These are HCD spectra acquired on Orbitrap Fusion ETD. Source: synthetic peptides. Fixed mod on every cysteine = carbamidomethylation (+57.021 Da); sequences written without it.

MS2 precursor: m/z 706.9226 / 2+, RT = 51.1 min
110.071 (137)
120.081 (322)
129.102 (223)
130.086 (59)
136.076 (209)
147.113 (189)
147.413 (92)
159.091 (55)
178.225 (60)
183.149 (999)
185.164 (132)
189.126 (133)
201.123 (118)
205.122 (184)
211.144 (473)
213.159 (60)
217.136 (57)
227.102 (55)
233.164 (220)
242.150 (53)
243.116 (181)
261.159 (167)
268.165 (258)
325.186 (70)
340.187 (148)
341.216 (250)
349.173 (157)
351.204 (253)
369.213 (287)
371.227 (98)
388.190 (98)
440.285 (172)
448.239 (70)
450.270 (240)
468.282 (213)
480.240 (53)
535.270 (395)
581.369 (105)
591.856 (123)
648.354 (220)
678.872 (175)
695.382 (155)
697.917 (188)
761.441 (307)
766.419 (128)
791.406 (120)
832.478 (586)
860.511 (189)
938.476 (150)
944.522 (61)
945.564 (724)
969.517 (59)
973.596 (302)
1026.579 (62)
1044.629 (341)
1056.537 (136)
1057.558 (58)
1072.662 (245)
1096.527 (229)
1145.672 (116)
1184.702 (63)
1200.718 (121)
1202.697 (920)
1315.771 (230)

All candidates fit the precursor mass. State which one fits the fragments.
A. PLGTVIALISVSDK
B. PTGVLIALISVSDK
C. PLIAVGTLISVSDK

A

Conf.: almost certain, 99%
Fragment ions: 147.11 [y1], 349.17 [y3], 448.24 [y4], 535.27 [y5], 648.35 [y6], 761.44 [y7], 832.48 [y8], 945.56 [y9], 1044.63 [y10], 1145.67 [y11], 1202.70 [y12], 1315.77 [y13], 211.14 [b2], 268.17 [b3], 369.21 [b4], 468.28 [b5], 581.37 [b6], 129.10 [y1-H2O], 130.09 [y1-NH3], 1184.70 [y12-H2O], 351.20 [b4-H2O], 450.27 [b5-H2O], 183.15 [a2], 341.22 [a4], 440.29 [a5], 697.92 [p-H2O^2], 185.16 [internal VI-CO], 201.12 [internal TV], 213.16 [internal VI], 371.23 [internal LGTV]